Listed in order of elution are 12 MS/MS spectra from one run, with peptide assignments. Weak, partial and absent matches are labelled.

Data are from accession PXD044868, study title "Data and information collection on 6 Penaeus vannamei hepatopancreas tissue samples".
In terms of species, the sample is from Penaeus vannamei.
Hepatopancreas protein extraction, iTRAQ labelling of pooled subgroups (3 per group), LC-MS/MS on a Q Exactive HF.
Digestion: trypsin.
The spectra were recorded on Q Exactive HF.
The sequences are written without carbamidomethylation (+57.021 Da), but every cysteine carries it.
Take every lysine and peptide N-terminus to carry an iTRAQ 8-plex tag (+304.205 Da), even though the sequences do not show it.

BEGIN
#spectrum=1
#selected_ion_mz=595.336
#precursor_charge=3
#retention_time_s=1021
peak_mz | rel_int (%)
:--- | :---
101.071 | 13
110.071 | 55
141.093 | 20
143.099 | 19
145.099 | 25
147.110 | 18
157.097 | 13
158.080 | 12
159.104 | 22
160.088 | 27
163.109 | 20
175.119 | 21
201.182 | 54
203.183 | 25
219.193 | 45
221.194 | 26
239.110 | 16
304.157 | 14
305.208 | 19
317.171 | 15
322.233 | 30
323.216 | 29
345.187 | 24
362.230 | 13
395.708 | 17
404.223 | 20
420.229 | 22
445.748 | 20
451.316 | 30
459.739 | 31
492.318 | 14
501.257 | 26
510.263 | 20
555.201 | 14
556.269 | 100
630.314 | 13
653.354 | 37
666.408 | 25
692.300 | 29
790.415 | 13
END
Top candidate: GYQHQTVSQK
Confidence: near certain, 99%
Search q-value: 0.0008
Order not shown by the fragments: Y2-Q3, S8-Q9
Fragment matches: 101.07 = imm. Q; 110.07 = imm. H; 362.23 = b1; 395.71 = b4²⁺; 451.32 = y1; 459.74 = b5²⁺; 501.26 = b6-H2O²⁺; 510.26 = b6²⁺; 653.35 = b3; 666.41 = y3; 790.42 = b4

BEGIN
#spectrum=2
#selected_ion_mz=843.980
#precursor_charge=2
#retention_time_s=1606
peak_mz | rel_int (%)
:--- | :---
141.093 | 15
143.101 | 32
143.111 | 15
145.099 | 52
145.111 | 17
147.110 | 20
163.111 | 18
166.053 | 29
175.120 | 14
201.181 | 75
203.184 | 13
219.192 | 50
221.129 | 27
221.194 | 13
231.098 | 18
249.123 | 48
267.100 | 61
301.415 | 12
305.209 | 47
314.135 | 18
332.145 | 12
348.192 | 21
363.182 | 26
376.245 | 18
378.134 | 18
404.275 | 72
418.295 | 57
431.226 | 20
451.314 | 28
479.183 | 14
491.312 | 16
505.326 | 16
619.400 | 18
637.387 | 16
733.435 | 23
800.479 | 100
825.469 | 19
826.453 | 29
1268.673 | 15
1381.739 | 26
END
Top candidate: ISVEQSTGEK via the M+1 peak
Confidence: near certain, 99%
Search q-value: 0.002
Order not shown by the fragments: V3-E4, S6-T7, G8-E9
Fragment matches: 305.21 = intact tag; 418.30 = b1; 451.31 = y1; 505.33 = b2; 637.39 = y3; 733.44 = b4; 825.47 = y5; 1268.67 = y9

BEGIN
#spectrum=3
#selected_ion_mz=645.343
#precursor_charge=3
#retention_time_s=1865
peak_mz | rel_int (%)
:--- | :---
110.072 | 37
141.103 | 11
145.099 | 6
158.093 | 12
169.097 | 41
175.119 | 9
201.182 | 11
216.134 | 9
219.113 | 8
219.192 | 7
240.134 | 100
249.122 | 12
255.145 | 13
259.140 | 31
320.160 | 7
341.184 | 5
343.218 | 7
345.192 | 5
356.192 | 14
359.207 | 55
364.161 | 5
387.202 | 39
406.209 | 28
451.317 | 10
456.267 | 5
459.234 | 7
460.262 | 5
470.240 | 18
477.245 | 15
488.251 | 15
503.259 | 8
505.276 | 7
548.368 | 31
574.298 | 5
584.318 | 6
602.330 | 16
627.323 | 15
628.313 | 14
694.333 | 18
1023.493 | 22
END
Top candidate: Q[Ammonia-loss]YDITDPEHPK
Confidence: toss-up, 45%
Fragment matches: 110.07 = imm. H; 343.22 = y3²⁺; 451.32 = y1; 456.27 = y5²⁺; 548.37 = y2; 694.33 = b3; 1023.49 = b6

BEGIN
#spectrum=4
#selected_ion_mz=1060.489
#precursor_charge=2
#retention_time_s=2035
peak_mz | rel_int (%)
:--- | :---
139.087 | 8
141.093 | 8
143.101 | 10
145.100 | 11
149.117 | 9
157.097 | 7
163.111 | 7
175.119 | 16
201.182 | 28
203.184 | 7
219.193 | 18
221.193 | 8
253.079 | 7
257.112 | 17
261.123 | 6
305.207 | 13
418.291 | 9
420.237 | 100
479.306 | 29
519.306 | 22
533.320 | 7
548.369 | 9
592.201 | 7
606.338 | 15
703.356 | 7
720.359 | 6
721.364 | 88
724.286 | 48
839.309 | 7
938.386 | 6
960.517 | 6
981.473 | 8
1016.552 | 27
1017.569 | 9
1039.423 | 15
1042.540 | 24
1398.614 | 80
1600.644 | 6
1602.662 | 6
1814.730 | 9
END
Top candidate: DVSDPYVTVDTCCAGR via the M+1 peak
Confidence: near certain, 99%
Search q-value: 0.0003
Order not shown by the fragments: P5-Y6, T11-G15
Fragment matches: 175.12 = y1; 261.12 = int PY; 420.24 = b1; 519.31 = b2; 606.34 = b3; 703.36 = b4-H2O; 721.36 = b4; 724.29 = y6; 839.31 = y7; 938.39 = y8; 981.47 = b6; 1039.42 = y9; 1398.61 = y12; 1600.64 = y14

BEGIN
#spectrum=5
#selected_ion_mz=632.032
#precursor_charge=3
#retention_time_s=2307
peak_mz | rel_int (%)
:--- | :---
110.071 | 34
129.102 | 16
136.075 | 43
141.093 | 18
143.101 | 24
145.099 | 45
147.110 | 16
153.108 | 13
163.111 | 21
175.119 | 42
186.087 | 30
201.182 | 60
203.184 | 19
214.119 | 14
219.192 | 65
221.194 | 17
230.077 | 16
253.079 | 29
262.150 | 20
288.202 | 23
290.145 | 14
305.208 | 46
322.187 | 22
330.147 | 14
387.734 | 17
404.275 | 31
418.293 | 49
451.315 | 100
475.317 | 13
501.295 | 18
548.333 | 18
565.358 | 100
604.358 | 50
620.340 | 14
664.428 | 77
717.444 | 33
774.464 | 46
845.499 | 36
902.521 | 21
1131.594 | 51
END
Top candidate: LGELGAGN[Deamidated]GGVVNK
Confidence: very likely, 95%
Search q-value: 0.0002
Order not shown by the fragments: N8-G10
Fragment matches: 186.09 = int GAG; 214.12 = int VN; 230.08 = int GN[Deamidated]G; 418.29 = b1; 451.32 = y1; 475.32 = b2; 548.33 = y2-NH3; 565.36 = y2; 604.36 = b3; 664.43 = y3; 717.44 = b4; 774.46 = b5; 845.50 = b6; 902.52 = b7; 1131.59 = b10

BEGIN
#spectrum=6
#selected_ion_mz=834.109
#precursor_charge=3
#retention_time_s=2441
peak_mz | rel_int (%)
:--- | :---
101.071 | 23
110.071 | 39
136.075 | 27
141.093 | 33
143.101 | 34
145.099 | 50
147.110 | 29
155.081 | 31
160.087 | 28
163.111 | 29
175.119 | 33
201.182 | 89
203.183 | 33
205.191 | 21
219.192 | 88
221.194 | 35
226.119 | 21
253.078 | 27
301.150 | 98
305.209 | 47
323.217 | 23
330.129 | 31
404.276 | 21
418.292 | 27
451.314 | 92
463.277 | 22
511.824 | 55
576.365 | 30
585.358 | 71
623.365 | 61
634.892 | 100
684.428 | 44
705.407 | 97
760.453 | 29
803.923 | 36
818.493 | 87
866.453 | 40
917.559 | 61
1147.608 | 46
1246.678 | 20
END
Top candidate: GTIEIVN[Deamidated]DVQLM[Oxidation]NEGDK
Confidence: very likely, 95%
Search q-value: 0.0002
Order not shown by the fragments: G1-T2, N7-D8, Q10-M12, N13-E14, G15-D16
Fragment matches: 101.07 = imm. Q; 330.13 = int VN[Deamidated]D; 451.31 = y1; 463.28 = b2; 576.37 = b3; 623.37 = y3; 705.41 = b4; 818.49 = b5; 866.45 = y5; 917.56 = b6; 1147.61 = b8; 1246.68 = b9

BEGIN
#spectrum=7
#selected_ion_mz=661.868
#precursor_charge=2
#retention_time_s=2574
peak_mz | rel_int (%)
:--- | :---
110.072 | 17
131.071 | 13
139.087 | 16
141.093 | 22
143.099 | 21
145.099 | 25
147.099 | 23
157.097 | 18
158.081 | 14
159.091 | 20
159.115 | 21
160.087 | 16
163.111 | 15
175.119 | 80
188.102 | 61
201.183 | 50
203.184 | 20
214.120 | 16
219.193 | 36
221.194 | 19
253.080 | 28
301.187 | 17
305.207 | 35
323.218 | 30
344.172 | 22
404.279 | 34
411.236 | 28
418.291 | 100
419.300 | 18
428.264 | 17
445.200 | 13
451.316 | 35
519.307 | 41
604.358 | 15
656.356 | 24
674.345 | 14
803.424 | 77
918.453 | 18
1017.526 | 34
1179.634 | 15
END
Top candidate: VDFPMPGVR via the M+1 peak
Confidence: near certain, 99%
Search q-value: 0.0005
Order not shown by the fragments: P4-M5, P6-V8
Fragment matches: 175.12 = y1; 404.28 = b1; 411.24 = y4-NH3; 428.26 = y4; 519.31 = b2; 656.36 = y6; 803.42 = y7; 918.45 = y8

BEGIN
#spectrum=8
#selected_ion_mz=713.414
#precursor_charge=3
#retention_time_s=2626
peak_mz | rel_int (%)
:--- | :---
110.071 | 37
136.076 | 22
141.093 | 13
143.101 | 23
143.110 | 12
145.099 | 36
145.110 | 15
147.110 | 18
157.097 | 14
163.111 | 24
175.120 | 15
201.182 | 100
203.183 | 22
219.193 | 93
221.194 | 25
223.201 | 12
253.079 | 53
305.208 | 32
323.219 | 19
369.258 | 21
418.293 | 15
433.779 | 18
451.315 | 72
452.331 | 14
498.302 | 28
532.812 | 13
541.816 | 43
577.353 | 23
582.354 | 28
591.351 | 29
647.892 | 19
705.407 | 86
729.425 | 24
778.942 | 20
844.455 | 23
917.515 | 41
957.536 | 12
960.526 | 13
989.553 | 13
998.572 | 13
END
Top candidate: KEESVLDFMK
Confidence: near certain, 99%
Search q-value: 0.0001
Order not shown by the fragments: none
Fragment matches: 369.26 = b1²⁺; 433.78 = b2²⁺; 451.32 = y1; 498.30 = b3²⁺; 532.81 = b4-H2O²⁺; 541.82 = b4²⁺; 582.35 = y2; 591.35 = b5²⁺; 647.89 = b6²⁺; 705.41 = b7²⁺; 729.43 = y3; 778.94 = b8²⁺; 844.46 = y4; 957.54 = y5

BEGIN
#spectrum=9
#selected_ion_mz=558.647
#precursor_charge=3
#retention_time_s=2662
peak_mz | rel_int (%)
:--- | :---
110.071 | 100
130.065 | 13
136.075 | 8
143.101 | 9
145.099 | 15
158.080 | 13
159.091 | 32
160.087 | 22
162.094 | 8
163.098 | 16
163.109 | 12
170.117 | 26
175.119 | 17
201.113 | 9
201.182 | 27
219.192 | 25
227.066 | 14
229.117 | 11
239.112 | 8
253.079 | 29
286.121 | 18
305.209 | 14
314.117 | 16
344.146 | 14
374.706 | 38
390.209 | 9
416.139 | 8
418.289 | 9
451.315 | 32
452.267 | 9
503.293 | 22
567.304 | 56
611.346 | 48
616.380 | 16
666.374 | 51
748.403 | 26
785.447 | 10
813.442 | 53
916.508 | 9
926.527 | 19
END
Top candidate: FDVFIHCK
Confidence: near certain, 99%
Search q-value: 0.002
Order not shown by the fragments: F1-D2
Fragment matches: 110.07 = imm. H; 305.21 = intact tag; 374.71 = y3²⁺; 451.32 = y1; 567.30 = b2; 611.35 = y2; 666.37 = b3; 748.40 = y3; 785.45 = a4; 813.44 = b4; 926.53 = b5

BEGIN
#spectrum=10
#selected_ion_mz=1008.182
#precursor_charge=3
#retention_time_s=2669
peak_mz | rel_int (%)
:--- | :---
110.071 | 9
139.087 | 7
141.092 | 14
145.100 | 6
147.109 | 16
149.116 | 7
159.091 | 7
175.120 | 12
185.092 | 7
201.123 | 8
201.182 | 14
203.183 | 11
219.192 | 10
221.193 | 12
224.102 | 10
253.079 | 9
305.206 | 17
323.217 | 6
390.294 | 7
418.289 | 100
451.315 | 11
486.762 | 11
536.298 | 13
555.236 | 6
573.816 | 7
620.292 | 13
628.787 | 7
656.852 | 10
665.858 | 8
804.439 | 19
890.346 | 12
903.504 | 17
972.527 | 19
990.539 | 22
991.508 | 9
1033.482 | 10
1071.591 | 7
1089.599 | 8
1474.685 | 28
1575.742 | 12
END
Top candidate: LPSSDVSVGTTVTPTGWGRPSDSASGIS
Confidence: very likely, 90%
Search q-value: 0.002
Order not shown by the fragments: P2-D5, G9-V12, P14-W17, G18-S28
Fragment matches: 159.09 = imm. W; 185.09 = int PS; 201.12 = y2-H2O; 390.29 = a1; 418.29 = b1; 804.44 = b5; 903.50 = b6; 972.53 = b7-H2O; 990.54 = b7; 1033.48 = y11; 1071.59 = b8-H2O; 1089.60 = b8; 1474.69 = y15; 1575.74 = y16

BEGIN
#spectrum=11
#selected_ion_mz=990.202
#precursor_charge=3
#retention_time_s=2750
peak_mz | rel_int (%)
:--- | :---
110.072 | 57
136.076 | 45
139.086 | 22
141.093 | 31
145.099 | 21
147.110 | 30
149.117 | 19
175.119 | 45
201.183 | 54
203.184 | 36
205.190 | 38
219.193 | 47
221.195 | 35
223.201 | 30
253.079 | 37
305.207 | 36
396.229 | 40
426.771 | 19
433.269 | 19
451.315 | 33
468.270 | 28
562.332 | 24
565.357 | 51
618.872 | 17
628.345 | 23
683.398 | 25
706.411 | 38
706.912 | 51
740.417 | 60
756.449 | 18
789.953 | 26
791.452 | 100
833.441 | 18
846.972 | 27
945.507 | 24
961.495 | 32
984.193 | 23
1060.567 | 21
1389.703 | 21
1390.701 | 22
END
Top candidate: QKEELENVNSQVQEEVSTLR via the M+1 peak
Confidence: near certain, 99%
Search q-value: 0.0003
Order not shown by the fragments: K2-E4, S10-Q11, E14-L19
Fragment matches: 175.12 = y1; 433.27 = b1; 562.33 = b4²⁺; 618.87 = b5²⁺; 683.40 = b6²⁺; 740.42 = b7²⁺; 789.95 = b8²⁺; 833.44 = y7; 846.97 = b9²⁺; 945.51 = b11-H2O²⁺; 961.50 = y8; 984.19 = prec-NH3³⁺; 1060.57 = y9; 1389.70 = y12; 1390.70 = y12 iso1

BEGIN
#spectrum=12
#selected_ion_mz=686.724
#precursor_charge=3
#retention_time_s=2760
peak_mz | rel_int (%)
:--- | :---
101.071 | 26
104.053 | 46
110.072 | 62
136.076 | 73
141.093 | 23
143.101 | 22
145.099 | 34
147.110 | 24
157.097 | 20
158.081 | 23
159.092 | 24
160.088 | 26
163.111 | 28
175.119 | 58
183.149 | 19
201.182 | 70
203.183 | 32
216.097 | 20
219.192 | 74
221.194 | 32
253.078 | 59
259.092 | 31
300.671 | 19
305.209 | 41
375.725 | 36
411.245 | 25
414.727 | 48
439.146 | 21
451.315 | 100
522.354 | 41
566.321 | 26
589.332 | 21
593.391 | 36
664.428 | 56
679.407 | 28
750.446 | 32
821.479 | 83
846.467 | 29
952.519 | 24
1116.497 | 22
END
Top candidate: FNIAAMQSQVAAAK
Confidence: near certain, 99%
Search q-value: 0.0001
Order not shown by the fragments: F1-N2, Q7-V10
Fragment matches: 101.07 = imm. Q; 104.05 = imm. M; 305.21 = intact tag; 451.32 = y1; 522.35 = y2; 566.32 = b2; 593.39 = y3; 664.43 = y4; 679.41 = b3; 750.45 = b4; 821.48 = b5; 952.52 = b6